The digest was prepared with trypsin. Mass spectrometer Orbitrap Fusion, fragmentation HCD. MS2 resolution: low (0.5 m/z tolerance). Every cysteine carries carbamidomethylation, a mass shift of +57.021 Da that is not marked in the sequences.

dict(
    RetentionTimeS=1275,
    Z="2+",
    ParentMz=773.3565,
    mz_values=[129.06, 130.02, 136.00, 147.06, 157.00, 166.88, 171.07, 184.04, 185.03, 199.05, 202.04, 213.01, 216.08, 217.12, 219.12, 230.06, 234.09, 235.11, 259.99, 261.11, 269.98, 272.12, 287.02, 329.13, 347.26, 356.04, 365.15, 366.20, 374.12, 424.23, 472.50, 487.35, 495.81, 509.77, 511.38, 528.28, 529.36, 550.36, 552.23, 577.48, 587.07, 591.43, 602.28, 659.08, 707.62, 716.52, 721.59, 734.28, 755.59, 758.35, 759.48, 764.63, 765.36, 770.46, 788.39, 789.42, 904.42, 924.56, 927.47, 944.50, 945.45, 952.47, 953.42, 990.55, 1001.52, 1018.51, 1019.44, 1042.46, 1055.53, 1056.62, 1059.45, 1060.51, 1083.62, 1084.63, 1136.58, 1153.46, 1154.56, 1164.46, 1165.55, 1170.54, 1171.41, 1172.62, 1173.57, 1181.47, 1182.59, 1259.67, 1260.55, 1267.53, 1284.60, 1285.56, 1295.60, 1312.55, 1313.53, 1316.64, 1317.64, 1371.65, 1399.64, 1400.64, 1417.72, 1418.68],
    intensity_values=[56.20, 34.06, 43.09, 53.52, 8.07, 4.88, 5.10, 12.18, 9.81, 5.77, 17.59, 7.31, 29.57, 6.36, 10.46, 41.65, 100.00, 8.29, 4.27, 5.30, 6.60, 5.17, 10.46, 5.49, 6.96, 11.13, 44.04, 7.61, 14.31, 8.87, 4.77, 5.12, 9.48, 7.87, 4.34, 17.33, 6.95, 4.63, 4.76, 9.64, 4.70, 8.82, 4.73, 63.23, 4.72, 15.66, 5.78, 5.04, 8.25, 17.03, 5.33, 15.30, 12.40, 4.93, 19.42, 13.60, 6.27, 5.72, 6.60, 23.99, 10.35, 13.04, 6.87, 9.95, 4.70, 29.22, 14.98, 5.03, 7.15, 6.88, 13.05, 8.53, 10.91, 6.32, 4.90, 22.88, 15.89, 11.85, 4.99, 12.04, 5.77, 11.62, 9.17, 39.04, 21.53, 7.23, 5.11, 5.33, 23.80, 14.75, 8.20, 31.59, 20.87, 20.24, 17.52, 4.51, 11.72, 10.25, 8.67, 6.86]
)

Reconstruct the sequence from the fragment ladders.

With a charge of 2+, the precursor at m/z 773.3565 amounts to 1544.698 Da as a neutral molecule.

y ladder as read from the C-terminus, with water plus a proton (19.018) as the base:
y1 147.06: +128.04 = K/Q
y2 234.09: +87.03 = S
y3 365.15: +131.06 = M
y4 528.28: +163.13 = Y
y6 788.39: +260.11 = a gap that fits E + M, or F + L/I, or L/I + M(+15.99), or P + Y (order open)
y7 944.50: +156.11 = R
y8 1059.45: +114.95 = D
y9 1172.62: +113.17 = L/I
y10 1259.67: +87.05 = S
y11 1316.64: +56.97 = G
Subtracting the last y ion from MH+: 229.07 = a gap that fits D + N, or K/Q + T (order open)

Reading from the N-terminal end, the b series starts at a proton (1.007):
b2 230.06: +229.05 = a gap that fits D + N, or K/Q + T (order open)
b3 287.02: +56.96 = G
b4 374.12: +87.10 = S
b5 487.35: +113.23 = L/I
b6 602.28: +114.93 = D
b7 758.35: +156.07 = R
b9 1018.51: +260.16 = a gap that fits E + M, or F + L/I, or L/I + M(+15.99), or P + Y (order open)
b10 1181.47: +162.96 = Y
b11 1312.55: +131.08 = M
b12 1399.64: +87.09 = S
Last b -> MH+ - H2O (whole peptide): 128.06 = K/Q

Sequence with mass gaps: (229.05 Da)GSLDR(260.16 Da)YMS(K/Q). Mass does not tell L from I, so L stands for either.

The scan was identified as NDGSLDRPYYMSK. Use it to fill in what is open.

The gap of 229.05 is ND, calculated 229.070.
The gap of 260.16 is PY, calculated 260.116.
Calculated mass 1544.693 Da; observed 1544.698 Da.

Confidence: 99%
Fragment matches: 129.06 [y1-H2O] | 136.00 [immonium Y] | 147.06 [y1] | 202.04 [a2] | 213.01 [b2-NH3] | 216.08 [y2-H2O] | 230.06 [b2] | 234.09 [y2] | 269.98 [b3-NH3] | 287.02 [b3] | 347.26 [y3-H2O] | 356.04 [b4-H2O] | 365.15 [y3] | 366.20 [y3 M+1] | 374.12 [b4] | 487.35 [b5] | 528.28 [y4] | 529.36 [y4 M+1] | 591.43 [b10²⁺] | 602.28 [b6] | 659.08 [y11²⁺] | 716.52 [y12²⁺] | 758.35 [b7] | 759.48 [b7 M+1] | 764.63 [prec-H2O²⁺] | 770.46 [y6-H2O] | 788.39 [y6] | 927.47 [y7-NH3] | 944.50 [y7] | 945.45 [y7 M+1] | 1001.52 [b9-NH3] | 1018.51 [b9] | 1019.44 [b9 M+1] | 1042.46 [y8-NH3] | 1059.45 [y8] | 1060.51 [y8 M+1] | 1164.46 [b10-NH3] | 1165.55 [b10-NH3 M+1] | 1172.62 [y9] | 1173.57 [y9 M+1] | 1181.47 [b10] | 1182.59 [b10 M+1] | 1259.67 [y10] | 1260.55 [y10 M+1] | 1284.60 [a11] | 1295.60 [b11-NH3] | 1312.55 [b11] | 1313.53 [b11 M+1] | 1316.64 [y11] | 1317.64 [y11 M+1] | 1371.65 [a12] | 1399.64 [b12] | 1400.64 [b12 M+1]